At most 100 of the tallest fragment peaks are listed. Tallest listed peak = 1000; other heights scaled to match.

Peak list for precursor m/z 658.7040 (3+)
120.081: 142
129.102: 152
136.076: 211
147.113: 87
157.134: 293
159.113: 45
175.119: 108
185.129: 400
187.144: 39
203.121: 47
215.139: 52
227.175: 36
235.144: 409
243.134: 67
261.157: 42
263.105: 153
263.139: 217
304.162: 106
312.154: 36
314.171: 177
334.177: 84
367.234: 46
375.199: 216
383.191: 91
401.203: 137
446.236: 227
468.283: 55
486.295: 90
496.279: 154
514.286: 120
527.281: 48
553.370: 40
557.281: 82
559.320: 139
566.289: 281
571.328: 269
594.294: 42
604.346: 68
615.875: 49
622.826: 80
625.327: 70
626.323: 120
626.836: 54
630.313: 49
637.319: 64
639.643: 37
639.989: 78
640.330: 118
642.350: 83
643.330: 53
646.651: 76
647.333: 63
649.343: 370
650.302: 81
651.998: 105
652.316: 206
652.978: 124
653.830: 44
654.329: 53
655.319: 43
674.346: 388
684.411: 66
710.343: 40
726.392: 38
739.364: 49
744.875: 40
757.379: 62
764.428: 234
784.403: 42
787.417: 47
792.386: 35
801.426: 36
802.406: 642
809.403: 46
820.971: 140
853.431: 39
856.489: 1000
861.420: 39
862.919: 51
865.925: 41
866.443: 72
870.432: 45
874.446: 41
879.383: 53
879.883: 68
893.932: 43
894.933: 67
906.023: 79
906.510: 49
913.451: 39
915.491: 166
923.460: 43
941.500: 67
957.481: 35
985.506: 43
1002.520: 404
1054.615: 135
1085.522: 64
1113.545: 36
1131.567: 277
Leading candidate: YVAIC(+57.02)HPLRYTLIINK
Confidence in the match: 0.99
Elemental formula: C92H148N24O22S
Calculated monoisotopic mass: 1973.0921 Da
Explained intensity: 25%
Bond coverage: 8 of 15
Observed mass: 1973.090 Da
Order not shown by the fragments: P7-I14
Peak annotations: y1-18 at 129.102; immonium Y at 136.076; y1 at 147.113; a2 at 235.144; y2 at 261.157; b2 at 263.139; b3 at 334.177; y14^3+ at 571.328; y10^2+ at 615.875; y11^2+ at 684.411; y12^2+ at 764.428; y13^2+ at 820.971; y14^2+ at 856.489; y15^2+ at 906.023

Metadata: Sample details: run type: standard. The fragments were produced by HCD. Origin: chemical peptide synthesis.